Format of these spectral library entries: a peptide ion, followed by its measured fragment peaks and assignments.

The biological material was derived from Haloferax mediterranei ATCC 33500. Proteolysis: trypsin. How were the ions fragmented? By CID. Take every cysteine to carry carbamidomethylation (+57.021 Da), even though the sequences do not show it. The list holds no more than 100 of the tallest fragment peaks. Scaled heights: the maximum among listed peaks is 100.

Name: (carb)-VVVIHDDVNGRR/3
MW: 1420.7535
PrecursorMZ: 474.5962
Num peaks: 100
60.053 19
70.064 8
72.081 100 V immonium
84.080 14
110.070 13 H immonium
115.087 93 a1
129.101 7
130.084 5
138.067 17
143.080 55 b1
155.115 6
166.679 9
171.079 15
171.148 8
172.109 11
175.118 11 y1
179.095 5
183.074 17
198.119 19
199.148 7
200.147 4
219.080 8
225.121 7
242.153 6
249.153 5
263.031 11
270.107 11
276.134 6
294.178 5
297.100 15
298.214 5
301.177 30 y5(2+)
323.191 6
323.499 20
323.822 20
324.187 15
325.132 7
325.159 5
337.178 8
341.216 35 b3
343.480 4
350.598 10
358.200 6
358.688 18 y6(2+)
374.704 10
392.168 5
393.199 4
394.219 14
394.540 5
397.207 10
403.451 8
410.217 10
427.227 43
427.562 44
432.701 20
432.813 7
434.705 7
444.144 8
445.255 8
452.202 4
454.262 9
454.297 6 b4
457.744 5
460.270 25
460.586 9
462.643 14
464.258 9
464.538 11
465.743 11
466.272 10
468.853 7
476.605 4
480.166 8
484.734 29 y8(2+)
517.911 4
529.476 13
529.578 13
541.213 5
541.279 91 y9(2+)
542.259 17
553.275 6
560.287 6
575.320 4
582.793 12
590.809 36 y10(2+)
591.320 32
601.350 5 y5
618.301 8
631.815 11
639.320 15
640.215 5
640.344 44 y11(2+)
645.331 4
661.227 4
661.762 4
671.374 8
680.336 8
690.293 13
704.382 7
953.435 7
Certainty: very likely

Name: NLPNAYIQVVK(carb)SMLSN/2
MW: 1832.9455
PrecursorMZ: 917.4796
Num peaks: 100
72.080 71 V immonium
84.078 13
86.095 26 L/I immonium
104.051 17 M immonium
127.087 25
133.060 92 y1
140.068 31
147.110 33
170.154 21
200.140 77 a2
201.119 31
220.091 30 y2
228.134 100 b2
231.148 15
265.116 16
271.193 39
283.128 12
284.135 21
333.179 25 y3
355.144 28
356.137 19
406.199 14
415.158 13
418.209 34
422.241 22
439.229 14 b4
446.204 46 y4-H2O
454.228 13
460.186 14
465.220 18
543.387 13
545.271 19
551.247 38 y5
552.261 13
553.077 15
555.265 16
556.800 34
559.283 12 int. PNAYI
619.281 13
629.815 20
645.785 13
645.835 18
656.296 14 b6-NH3
673.323 34 b6
677.367 23 b12-NH3(2+)
677.857 13
685.860 21
703.787 19
712.894 12
716.251 18
722.350 64 y6
724.354 12
726.379 16
742.388 16 b13-H2O(2+)
743.402 15
747.890 17
751.895 14
763.650 12
763.979 20
769.385 36 b7-NH3
770.398 12
786.413 58 b7
794.903 25 y14-H2O(2+)
799.911 24
801.672 15
810.549 24
821.415 33 y7
830.446 13
835.559 22
843.438 39
857.763 20
872.910 26
873.455 12
882.420 19
895.966 15
903.454 13 y8-NH3
911.107 15
911.441 22
912.139 21
914.476 20 b8
920.485 30 y8
1014.574 18
1061.955 24
1065.510 18
1079.475 21
1091.577 16
1093.599 12
1095.567 15 b10-NH3
1112.602 29 b10
1113.621 29
1114.501 15
1123.470 15
1129.636 21
1144.591 24 y10-NH3
1168.563 24
1193.578 14
1266.678 21 b11-NH3
1274.657 19
1283.698 34 b11
1299.009 19
Certainty: very likely

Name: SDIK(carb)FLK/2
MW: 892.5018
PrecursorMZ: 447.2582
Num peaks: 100
60.044 24 a1
72.079 14
74.057 4
84.079 7
86.095 100 L/I immonium
92.016 20
112.073 9
116.012 10
127.084 7
129.102 21 y1-H2O
130.224 4
147.112 61 y1
155.045 12
157.061 45
175.074 26 a2
176.075 4
185.161 5
189.128 4
203.065 43 b2
242.182 9
249.145 19
258.143 11
260.198 30 y2
285.188 4
293.125 5
296.198 11
302.155 5
316.154 11 b3
322.191 16
346.225 15 y5(2+)
358.133 6
378.837 8
382.678 13
391.007 11
403.205 8
404.266 7
407.260 4 y3
408.081 5
408.134 19
416.741 13
417.880 5
418.189 9
425.756 36
426.249 5
429.153 5
430.090 6
430.311 4
431.729 17
432.263 14 int. IK(carb)F
432.814 10
438.002 13
438.671 8
438.744 11 parent-NH3(2+)
439.235 10
439.715 8
441.255 4
442.250 39
451.220 4
452.213 4
458.215 8
464.738 7
469.237 5 b4-H2O
470.218 13 b4-NH3
472.288 4
481.253 9
482.270 6
496.247 13
502.600 11
510.270 5
528.302 6
531.792 26
535.359 9
541.229 4
557.971 8
559.708 5
561.335 9 y4-NH3
562.348 7
565.313 8
568.233 13
578.371 15 y4
579.330 4
609.340 10
610.333 9
617.287 4 b5-NH3
618.288 7
619.826 7
623.353 4
624.322 5
640.216 9
658.423 6
673.429 10
674.422 16 y5-NH3
688.356 4
691.449 50 y5
712.358 9
741.401 6
770.436 5
789.453 4 y6-NH3
806.475 10 y6
876.485 15
Certainty: very likely